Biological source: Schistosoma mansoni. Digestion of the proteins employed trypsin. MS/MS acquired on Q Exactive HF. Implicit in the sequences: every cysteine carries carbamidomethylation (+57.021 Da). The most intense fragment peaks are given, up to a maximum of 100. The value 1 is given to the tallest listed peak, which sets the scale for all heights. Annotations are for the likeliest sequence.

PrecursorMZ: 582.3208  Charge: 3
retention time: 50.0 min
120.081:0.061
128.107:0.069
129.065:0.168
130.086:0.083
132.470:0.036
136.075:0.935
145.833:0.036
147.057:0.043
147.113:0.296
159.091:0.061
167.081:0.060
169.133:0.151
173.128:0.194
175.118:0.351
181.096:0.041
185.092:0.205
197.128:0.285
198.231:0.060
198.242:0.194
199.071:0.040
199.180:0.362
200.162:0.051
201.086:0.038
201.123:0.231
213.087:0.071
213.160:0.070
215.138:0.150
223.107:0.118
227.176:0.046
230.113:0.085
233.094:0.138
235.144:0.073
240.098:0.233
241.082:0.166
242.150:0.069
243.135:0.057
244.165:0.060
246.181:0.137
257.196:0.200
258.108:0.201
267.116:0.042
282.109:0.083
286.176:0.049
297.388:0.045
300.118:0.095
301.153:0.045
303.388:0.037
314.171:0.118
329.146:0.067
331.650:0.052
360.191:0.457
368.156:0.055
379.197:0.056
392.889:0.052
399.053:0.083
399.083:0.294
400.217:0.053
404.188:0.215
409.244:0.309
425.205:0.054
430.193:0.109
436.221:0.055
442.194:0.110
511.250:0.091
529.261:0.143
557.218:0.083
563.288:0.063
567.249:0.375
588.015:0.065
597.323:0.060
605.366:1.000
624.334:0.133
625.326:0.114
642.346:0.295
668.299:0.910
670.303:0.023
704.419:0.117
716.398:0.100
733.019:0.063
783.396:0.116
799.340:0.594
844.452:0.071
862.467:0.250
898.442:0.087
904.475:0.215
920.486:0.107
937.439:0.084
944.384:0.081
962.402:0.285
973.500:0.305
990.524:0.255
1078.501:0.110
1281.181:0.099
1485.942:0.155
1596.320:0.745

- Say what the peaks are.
  y1 +K = 147.113, y2 +V = 246.181, y3 +Y = 409.244, y5 +PV = 605.366, y7 +EQ = 862.467, y8 +Q = 990.524, b2 +VT = 201.123, b4 +QA = 400.217, b5 +E = 529.261, b6 +L = 642.346, y1-NH3 = 130.086, y6-NH3 = 716.398, y7-H2O = 844.452, y8-NH3 = 973.500, b5-H2O = 511.250, b6-H2O = 624.334, a2 = 173.128, internal-TQA = 301.153, internal-AEL = 314.171, internal-QAE = 329.146, internal-PVY = 360.191, internal-TQAE = 430.193, imm Y = 136.075

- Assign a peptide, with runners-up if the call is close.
  VTQAELIQEQPVYVK (prob. 0.99)
Another precursor seems to contribute: IIDPSEQYMTYNDR (3+, m/z 582.27): y1 = 175.118, b2 = 227.176, y3 = 404.188, y4 = 567.249, y5 = 668.299, y6 = 799.340, y7 = 962.402